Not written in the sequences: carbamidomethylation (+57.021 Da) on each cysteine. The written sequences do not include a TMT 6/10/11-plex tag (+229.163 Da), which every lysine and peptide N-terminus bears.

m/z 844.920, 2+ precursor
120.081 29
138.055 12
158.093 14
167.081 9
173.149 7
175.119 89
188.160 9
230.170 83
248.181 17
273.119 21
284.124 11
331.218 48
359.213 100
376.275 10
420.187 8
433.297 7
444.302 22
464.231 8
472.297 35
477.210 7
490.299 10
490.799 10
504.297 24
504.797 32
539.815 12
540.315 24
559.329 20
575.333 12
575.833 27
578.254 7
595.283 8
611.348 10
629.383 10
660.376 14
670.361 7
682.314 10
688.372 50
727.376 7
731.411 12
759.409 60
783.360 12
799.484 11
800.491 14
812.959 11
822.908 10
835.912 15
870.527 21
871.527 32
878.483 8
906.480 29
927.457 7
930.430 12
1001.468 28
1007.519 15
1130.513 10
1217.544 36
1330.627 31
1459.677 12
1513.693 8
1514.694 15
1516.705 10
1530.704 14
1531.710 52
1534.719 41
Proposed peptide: EISEAFTSTGFDR
ID confidence: very strong, 99%
Intensity explained: 61%
Backbone bonds with an ion: 9 of 12
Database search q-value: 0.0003
Protein's organism: Homo sapiens
Order not fixed by the main ion series: T9-D12
Peaks accounted for:
  359.213 b1
  175.119 y1
  230.170 cleaved tag
  759.409 b5
  688.372 b4
  331.218 a1
  1217.544 y11
  472.297 b2
  1330.627 y12
  906.480 b6
  120.081 imm. F
  1001.468 y9
  444.302 a2
  273.119 y2-NH3
  559.329 b3
  835.912 precursor-H2O++
  1007.519 b7
  158.093 y1-NH3
  660.376 a4
  930.430 y8
  731.411 a5
  783.360 y7
  1130.513 y10
  682.314 y6
  878.483 a6
  420.187 y3-NH3
  595.283 y5
  477.210 y4-NH3
  670.361 b4-H2O
  578.254 y5-NH3

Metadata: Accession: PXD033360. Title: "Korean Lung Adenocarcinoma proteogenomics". The sample originates from Homo sapiens. Conditions of this sample: material: lung tissue; clinical group: never-smoker lung adenocarcinoma without EGFR or ALK alteration; extract: tryptic peptides, high-pH reversed-phase fraction, global proteome; fraction: 6. The protease used was trypsin. Setup: Q Exactive, HCD.